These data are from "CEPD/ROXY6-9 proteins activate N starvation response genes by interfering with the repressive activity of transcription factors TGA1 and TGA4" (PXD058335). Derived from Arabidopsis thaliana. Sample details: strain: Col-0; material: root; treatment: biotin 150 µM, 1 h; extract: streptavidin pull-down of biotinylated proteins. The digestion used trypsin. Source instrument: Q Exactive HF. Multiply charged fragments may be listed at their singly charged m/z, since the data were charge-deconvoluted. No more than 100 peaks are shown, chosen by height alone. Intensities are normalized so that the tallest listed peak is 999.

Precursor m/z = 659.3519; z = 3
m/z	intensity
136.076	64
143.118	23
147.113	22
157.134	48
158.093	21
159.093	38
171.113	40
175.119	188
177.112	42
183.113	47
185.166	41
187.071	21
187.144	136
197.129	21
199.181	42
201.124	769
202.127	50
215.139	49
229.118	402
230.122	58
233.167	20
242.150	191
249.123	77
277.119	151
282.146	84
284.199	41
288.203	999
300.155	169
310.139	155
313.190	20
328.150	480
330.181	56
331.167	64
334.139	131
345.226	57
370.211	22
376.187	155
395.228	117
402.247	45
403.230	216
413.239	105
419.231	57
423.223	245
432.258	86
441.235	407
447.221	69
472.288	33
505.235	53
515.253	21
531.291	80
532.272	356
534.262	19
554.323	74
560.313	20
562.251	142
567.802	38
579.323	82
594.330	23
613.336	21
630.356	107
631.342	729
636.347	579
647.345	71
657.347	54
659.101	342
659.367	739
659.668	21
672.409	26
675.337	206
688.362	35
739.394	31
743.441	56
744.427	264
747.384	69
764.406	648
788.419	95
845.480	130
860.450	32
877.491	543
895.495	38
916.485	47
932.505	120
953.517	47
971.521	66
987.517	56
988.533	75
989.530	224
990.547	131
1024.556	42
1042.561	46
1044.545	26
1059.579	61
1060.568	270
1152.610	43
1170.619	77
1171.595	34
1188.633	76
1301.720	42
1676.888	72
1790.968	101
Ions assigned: y(1) at 175.119, y(2) at 288.203, y(3) at 403.230, y(4) at 532.272, y(5) at 631.342, y(6) at 744.427, y(7) at 845.480, y(8) at 932.505, y(9) at 989.530, y(10) at 1060.568, y(11) at 1188.633, y(12) at 1301.720, b(2) at 229.118, b(3) at 376.187, b(4) at 505.235, b(5) at 562.251, b(6) at 675.337, b(7) at 788.419, b(8) at 916.485, b(9) at 987.517, b(10) at 1044.545, y(1)-NH3 at 158.093, y(4)-NH3 at 515.253, y(5)-H2O at 613.336, y(9)-H2O at 971.521, y(10)-H2O at 1042.561, y(11)-H2O at 1170.619, y(11)-NH3 at 1171.595, a(2) at 201.124, a(6) at 647.345, internal GI-CO at 143.118, internal GI at 171.113, internal EG at 187.071, internal TI-CO at 187.144, internal TI-H2O at 197.129, internal TI at 215.139, internal LQ at 242.150, internal FE-CO at 249.123, internal FE at 277.119, internal EGI-H2O at 282.146, internal GIL at 284.199, internal EGI at 300.155, internal LQA at 313.190, internal FEG at 334.139, internal LQAG at 370.211, internal EGIL at 413.239, a(2)+i at 202.127, b(2)+i at 230.122
Call: DLFEGILQAGSTIVEN(+0.98)LR
Match confidence: secure, 99%
Also possible: none found
Modifications: deamidation on N16
Formula: C87H142N22O30
Share of listed intensity explained: 53%
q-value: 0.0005
Precursor neutral mass: 1975.034 Da